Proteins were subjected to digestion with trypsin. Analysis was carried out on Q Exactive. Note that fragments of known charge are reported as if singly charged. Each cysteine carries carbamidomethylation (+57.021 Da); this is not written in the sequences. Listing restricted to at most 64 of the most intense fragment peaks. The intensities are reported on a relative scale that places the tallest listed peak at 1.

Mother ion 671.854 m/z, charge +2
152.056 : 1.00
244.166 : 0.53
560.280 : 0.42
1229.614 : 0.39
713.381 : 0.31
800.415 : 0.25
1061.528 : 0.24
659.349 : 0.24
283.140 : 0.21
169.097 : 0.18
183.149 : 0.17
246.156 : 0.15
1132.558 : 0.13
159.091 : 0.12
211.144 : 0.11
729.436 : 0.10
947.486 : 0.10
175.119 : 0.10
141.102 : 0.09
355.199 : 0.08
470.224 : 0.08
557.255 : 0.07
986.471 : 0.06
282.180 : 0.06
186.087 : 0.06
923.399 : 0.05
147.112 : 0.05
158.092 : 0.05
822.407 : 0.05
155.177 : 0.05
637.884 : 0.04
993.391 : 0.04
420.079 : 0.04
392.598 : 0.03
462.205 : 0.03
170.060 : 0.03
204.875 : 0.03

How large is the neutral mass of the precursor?
1341.693 Da, calculated as (m/z − 1.00728) × 2.

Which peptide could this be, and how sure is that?
1. LPANFSPTAAEPK 99%

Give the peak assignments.
147.112 is y1; 244.166 is y2; 713.381 is y7; 800.415 is y8; 947.486 is y9; 1061.528 is y10; 1132.558 is y11; 1229.614 is y12; 211.144 is b2; 282.180 is b3; 355.199 is y3-18; 183.149 is a2; 141.102 is PA-28 internal; 158.092 is AN-28 internal; 169.097 is PA internal; 186.087 is AN internal; 283.140 is PAN internal; 470.224 is PTAAE internal

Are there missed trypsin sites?
None present.

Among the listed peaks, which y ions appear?
y1, y2, y7, y8, y9, y10, y11 and y12.

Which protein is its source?
Phosphoacetylglucosamine mutase (pgm-3, Q19680), residues 269 to 281.